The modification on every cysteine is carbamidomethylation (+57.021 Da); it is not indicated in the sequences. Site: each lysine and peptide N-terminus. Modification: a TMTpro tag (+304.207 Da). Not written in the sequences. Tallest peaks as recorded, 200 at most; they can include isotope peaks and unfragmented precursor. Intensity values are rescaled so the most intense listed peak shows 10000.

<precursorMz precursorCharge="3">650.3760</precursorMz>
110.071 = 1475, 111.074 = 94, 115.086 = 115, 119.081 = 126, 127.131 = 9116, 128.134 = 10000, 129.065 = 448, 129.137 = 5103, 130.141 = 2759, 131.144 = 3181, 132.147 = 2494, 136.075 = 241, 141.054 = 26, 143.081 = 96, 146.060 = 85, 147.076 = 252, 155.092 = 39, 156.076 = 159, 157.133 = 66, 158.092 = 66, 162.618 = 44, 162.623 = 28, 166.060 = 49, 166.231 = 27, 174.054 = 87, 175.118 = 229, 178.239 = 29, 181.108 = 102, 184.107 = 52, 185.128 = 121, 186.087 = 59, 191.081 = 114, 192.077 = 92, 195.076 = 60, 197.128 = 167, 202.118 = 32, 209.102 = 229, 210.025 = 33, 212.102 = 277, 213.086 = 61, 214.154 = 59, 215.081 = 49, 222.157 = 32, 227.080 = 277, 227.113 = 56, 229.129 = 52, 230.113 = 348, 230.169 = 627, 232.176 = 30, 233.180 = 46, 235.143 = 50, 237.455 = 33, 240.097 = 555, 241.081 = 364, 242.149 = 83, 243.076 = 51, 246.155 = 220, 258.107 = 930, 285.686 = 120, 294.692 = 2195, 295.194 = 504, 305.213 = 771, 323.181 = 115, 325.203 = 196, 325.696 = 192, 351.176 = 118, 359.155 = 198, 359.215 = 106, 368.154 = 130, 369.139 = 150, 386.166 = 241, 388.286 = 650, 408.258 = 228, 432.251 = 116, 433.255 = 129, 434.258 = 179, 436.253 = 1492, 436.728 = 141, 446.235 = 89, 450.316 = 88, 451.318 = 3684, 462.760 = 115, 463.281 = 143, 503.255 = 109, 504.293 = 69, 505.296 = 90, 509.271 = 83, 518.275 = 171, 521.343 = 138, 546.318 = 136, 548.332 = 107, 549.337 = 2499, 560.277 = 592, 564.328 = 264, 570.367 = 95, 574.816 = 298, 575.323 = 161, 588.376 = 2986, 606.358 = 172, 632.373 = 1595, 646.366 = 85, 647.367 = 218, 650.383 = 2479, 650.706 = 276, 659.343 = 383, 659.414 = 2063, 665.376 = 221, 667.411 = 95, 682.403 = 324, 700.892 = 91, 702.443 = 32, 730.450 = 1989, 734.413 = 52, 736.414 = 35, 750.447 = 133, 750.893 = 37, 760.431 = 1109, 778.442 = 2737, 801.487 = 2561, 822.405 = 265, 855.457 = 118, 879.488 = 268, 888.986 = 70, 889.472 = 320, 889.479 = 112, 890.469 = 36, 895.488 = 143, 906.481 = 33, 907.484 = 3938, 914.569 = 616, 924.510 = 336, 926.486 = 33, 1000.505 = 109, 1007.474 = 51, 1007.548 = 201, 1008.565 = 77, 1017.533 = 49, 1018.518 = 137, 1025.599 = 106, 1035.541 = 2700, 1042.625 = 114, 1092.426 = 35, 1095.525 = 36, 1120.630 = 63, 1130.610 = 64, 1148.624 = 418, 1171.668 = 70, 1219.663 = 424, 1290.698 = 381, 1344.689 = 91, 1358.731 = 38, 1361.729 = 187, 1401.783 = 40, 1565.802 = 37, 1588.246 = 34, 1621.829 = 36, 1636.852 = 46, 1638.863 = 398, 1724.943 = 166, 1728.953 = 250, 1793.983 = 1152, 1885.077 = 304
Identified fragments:
451.318 → y1
588.376 → y2
294.692 → y2^2
659.414 → y3
730.450 → y4
801.487 → y5
914.569 → y6
1042.625 → y7
1171.668 → y8
700.892 → y10^2
436.253 → b1
549.337 → b2
778.442 → b4
907.484 → b5
1035.541 → b6
1148.624 → b7
1219.663 → b8
1290.698 → b9
1361.729 → b10
570.367 → y2-H2O
1025.599 → y7-NH3
632.373 → b3-H2O
760.431 → b4-H2O
889.479 → b5-H2O
1017.533 → b6-H2O
1018.518 → b6-NH3
1130.610 → b7-H2O
408.258 → a1
521.343 → a2
750.447 → a4
879.488 → a5
1007.548 → a6
1120.630 → a7
115.086 → AA-CO internal
143.081 → AA internal
157.133 → IA-CO internal
181.108 → AH-CO internal
185.128 → IA internal
202.118 → TQ-CO internal
209.102 → AH internal
212.102 → TQ-H2O internal
214.154 → QI-CO internal
230.113 → TQ internal
240.097 → QE-H2O internal
242.149 → QI internal
258.107 → QE internal
351.176 → AAAH internal
359.155 → TQE internal
368.154 → QEQ-H2O internal
386.166 → QEQ internal
110.071 → imm. H
305.213 → intact tag
127.131 → tag reporter
128.134 → tag reporter
129.137 → tag reporter
130.141 → tag reporter
131.144 → tag reporter
132.147 → tag reporter
111.074 → imm. H isotope
295.194 → y2^2 isotope
Likeliest peptide: MLTQEQIAAAHK
Confidence in the match: 0.99
Could also be: none
Elemental formula: C73[13C]14H147N19[15N]4O24S | Error: +0.0 ppm | Cleavages seen: 10 of 11 | Observed mass: 1948.106 Da | Order not shown by the fragments: T3-Q4

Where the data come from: The digesting enzyme was trypsin. Acquisition instrument: Orbitrap Exploris 480. Where isotope peaks gave a fragment's charge, it was converted to its singly charged m/z.